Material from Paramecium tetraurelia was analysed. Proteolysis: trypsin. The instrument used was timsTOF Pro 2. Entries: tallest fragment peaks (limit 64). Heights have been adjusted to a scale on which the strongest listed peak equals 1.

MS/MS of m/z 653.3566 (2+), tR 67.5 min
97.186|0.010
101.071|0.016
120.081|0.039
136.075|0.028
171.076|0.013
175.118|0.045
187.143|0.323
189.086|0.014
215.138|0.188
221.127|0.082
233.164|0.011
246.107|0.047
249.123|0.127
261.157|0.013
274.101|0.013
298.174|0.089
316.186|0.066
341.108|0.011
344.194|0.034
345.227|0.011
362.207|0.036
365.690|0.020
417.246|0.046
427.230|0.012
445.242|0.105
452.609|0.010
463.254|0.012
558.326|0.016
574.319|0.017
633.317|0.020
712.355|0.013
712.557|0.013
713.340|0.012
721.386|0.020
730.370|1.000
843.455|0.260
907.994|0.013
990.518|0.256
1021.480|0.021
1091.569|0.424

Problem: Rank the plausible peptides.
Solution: TLTFLPSELER - confident

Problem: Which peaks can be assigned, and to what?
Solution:
* 175.118 = y1
* 417.246 = y3
* 633.317 = y5
* 730.370 = y6
* 365.690 = y6++
* 843.455 = y7
* 990.518 = y8
* 1091.569 = y9
* 215.138 = b2
* 316.186 = b3
* 463.254 = b4
* 712.355 = y6-H2O
* 713.340 = y6-NH3
* 298.174 = b3-H2O
* 445.242 = b4-H2O
* 558.326 = b5-H2O
* 187.143 = a2
* 221.127 = int(TF-CO)
* 233.164 = int(FL-CO)
* 249.123 = int(TF)
* 261.157 = int(FL)
* 344.194 = int(LTF-H2O)
* 362.207 = int(LTF)
* 120.081 = imm F

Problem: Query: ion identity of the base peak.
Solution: The signal at m/z 730.370 is annotated y6: the last 6 residues (PSELER), charge 1+.

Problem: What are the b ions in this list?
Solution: b2, b3 and b4.